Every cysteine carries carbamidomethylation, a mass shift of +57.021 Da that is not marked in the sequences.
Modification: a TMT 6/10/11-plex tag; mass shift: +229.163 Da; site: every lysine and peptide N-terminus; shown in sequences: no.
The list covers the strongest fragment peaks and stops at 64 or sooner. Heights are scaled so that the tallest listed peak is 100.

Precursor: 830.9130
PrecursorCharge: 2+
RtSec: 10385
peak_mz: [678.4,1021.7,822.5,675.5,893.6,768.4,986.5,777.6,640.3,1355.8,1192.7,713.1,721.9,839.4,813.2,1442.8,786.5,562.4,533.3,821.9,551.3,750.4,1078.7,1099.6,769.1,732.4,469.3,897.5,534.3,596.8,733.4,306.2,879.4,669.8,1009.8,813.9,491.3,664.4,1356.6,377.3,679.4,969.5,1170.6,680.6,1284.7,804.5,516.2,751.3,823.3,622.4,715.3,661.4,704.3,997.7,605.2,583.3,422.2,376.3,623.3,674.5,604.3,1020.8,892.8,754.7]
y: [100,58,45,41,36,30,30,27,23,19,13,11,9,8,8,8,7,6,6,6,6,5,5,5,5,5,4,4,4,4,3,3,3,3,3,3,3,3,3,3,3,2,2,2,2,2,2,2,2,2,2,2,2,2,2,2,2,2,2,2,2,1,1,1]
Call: FNALFAQGNYSEA
Assignment confidence: near certain
Modifications: only the fixed ones | Calculated monoisotopic mass: 1659.8096 Da | Error: +1.1 ppm | Share of listed intensity explained: 52% | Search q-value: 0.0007 | Protein: Clathrin heavy chain 1 (CLTC, Q00610) | Location: 368-380 | Measured neutral mass: 1659.811 Da | Order taken from the database: E12-A13
Matched peaks:
* 306.2 = y3
* 377.3 = b1
* 469.3 = y4
* 491.3 = b2
* 562.4 = b3
* 583.3 = y5
* 622.4 = y6-H2O
* 640.3 = y6
* 675.5 = b4
* 750.4 = y7-H2O
* 768.4 = y7
* 804.5 = b5-H2O
* 839.4 = y8
* 893.6 = b6
* 969.5 = y9-NH3
* 986.5 = y9
* 1021.7 = b7
* 1078.7 = b8
* 1099.6 = y10
* 1170.6 = y11
* 1192.7 = b9
* 1284.7 = y12
* 1355.8 = b10
* 1356.6 = b10 isotope
* 1442.8 = b11

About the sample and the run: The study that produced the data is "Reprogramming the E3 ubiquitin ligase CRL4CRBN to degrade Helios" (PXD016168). Species sampled: Homo sapiens. Recorded for this sample: run type: fraction series; strain: Jurkat; material: cells; health: T-cell acute lymphoblastic leukemia cell line; time: 4 hours; tmt channels: vehicle (DMSO) x3, ALV1 1 µM, ALV2 1 µM; fraction: 16. Proteins were digested with trypsin. These are CID spectra acquired on Orbitrap Fusion Lumos. Fragment m/z values are accurate only to about 0.5.